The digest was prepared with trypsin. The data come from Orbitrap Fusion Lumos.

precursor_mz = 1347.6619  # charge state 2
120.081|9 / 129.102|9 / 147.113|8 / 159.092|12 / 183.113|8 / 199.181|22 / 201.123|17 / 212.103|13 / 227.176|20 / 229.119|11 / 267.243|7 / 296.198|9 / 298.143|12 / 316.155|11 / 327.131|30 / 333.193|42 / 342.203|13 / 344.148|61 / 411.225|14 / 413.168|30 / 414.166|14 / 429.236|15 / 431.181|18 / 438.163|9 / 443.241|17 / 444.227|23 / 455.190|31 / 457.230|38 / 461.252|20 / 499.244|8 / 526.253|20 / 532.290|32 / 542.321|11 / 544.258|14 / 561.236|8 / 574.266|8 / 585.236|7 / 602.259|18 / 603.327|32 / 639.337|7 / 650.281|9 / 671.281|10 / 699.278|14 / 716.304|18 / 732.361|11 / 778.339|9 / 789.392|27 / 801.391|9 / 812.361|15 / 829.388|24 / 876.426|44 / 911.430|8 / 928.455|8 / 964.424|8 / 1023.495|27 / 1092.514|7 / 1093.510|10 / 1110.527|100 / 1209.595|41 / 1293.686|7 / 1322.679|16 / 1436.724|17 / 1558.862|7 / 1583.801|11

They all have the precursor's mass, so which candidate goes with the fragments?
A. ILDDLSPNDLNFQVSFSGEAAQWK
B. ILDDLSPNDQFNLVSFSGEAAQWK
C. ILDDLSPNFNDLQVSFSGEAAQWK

B, i.e. ILDDLSPNDQFNLVSFSGEAAQWK. Matched fragment ions of the b and y series: 14 for A, 16 for B and 14 for C.

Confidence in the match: almost certain
Ions assigned:
147.11  y1
333.19  y2
461.25  y3
532.29  y4
603.33  y5
789.39  y7
876.43  y8
1023.50  y9
1110.53  y10
1209.60  y11
1322.68  y12
1436.72  y13
1583.80  y14
227.18  b2
342.20  b3
457.23  b4
129.10  y1-H2O
443.24  y3-H2O
444.23  y3-NH3
1092.51  y10-H2O
639.34  b6-H2O
1093.51  b10-H2O
199.18  a2
429.24  a4
183.11  internal LS-H2O
201.12  internal LS
212.10  internal PN
229.12  internal LD
327.13  internal PND
344.15  internal LDD
414.17  internal SPND
431.18  internal DDLS
455.19  internal PNDQ
602.26  internal PNDQF
716.30  internal PNDQFN
120.08  F immonium
159.09  W immonium